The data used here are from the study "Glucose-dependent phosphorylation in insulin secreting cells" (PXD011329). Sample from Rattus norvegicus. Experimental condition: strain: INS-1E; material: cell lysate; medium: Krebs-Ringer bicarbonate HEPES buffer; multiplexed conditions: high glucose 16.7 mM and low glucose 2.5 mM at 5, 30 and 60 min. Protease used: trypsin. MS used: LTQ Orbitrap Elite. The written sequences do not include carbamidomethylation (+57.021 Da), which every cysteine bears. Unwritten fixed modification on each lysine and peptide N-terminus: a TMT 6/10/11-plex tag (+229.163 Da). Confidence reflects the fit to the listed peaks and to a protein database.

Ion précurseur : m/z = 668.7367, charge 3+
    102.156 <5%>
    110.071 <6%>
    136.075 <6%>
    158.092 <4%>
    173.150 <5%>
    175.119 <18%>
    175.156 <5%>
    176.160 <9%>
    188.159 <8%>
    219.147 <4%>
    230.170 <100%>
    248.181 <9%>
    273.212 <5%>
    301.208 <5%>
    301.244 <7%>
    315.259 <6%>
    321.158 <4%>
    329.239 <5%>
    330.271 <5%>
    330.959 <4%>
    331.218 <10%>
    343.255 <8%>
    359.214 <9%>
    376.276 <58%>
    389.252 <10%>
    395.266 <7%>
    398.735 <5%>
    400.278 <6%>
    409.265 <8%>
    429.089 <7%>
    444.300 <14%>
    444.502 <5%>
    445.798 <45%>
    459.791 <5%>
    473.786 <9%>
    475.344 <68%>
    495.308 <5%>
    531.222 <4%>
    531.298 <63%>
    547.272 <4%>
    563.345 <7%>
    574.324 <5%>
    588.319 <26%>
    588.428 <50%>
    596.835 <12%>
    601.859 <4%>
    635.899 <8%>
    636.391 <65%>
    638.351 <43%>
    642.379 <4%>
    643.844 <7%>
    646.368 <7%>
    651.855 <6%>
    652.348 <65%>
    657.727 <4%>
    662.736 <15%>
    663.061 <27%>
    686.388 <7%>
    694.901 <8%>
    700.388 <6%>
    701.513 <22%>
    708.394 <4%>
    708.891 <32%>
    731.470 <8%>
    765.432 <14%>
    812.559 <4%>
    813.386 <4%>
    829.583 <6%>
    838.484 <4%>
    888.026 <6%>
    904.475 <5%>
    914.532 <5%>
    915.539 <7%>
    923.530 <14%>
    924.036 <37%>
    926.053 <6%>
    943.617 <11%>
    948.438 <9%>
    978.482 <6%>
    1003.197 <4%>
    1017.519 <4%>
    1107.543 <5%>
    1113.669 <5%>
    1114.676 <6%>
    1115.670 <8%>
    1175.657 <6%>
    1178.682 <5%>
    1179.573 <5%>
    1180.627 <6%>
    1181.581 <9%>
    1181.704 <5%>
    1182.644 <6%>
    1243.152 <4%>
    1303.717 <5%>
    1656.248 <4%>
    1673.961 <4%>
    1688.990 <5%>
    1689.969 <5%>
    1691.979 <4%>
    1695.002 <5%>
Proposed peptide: TKEEDNQLIVK (very strong, 99%)
Chemical formula: C80[13C]12H157N18[15N]3O27; Calculated mass: 2003.1871 Da; Precursor error: +0.6 ppm; Cleavages seen: 9 of 10; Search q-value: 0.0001; Protein match: CD82 antigen (Cd82, O70352); Residues: 179-189; Protein's organism: Rattus norvegicus; Stretches of unproven order: K2-E3
Annotation: 230.170 (tag ion), 331.218 (b1), 376.276 (y1), 409.265 (b3++), 473.786 (b4++), 475.344 (y2), 531.298 (b5++), 588.319 (b6++), 588.428 (y3), 652.348 (b7++), 662.736 (parent-H2O+++), 663.061 (parent-NH3+++), 701.513 (y4), 708.891 (b8++), 765.432 (b9++), 943.617 (y6)